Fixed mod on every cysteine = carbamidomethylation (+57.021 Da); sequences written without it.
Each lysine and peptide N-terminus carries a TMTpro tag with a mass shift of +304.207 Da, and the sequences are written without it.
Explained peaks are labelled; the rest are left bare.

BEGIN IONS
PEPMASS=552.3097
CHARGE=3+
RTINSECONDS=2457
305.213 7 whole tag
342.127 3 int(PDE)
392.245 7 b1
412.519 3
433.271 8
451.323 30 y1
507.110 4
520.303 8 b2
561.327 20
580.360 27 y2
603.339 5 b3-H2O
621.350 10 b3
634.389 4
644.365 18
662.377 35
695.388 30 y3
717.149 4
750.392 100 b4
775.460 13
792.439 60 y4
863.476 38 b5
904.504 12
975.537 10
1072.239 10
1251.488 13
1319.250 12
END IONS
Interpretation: SQTELPDEK (near certain, 99%)
PTMs: only the fixed ones
Monoisotopic mass: 1653.9071 Da
Error: +0.1 ppm
Matched intensity: 66%
Cleavages seen: 8 of 8
Observed mass: 1653.907 Da
Residues the ladder does not order: none

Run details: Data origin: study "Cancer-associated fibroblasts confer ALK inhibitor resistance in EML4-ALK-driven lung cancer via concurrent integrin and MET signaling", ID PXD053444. The sample was obtained from Homo sapiens. Conditions of this sample: run type: fraction series; extract: whole proteome (no phospho-enrichment); tmt channels: vehicle (DMSO) or ALK inhibitor (AL1), monoculture or coculture with fibroblasts, 4 replicates each; fraction: 06. The protein sample was treated with trypsin for digestion. Acquired on Q Exactive.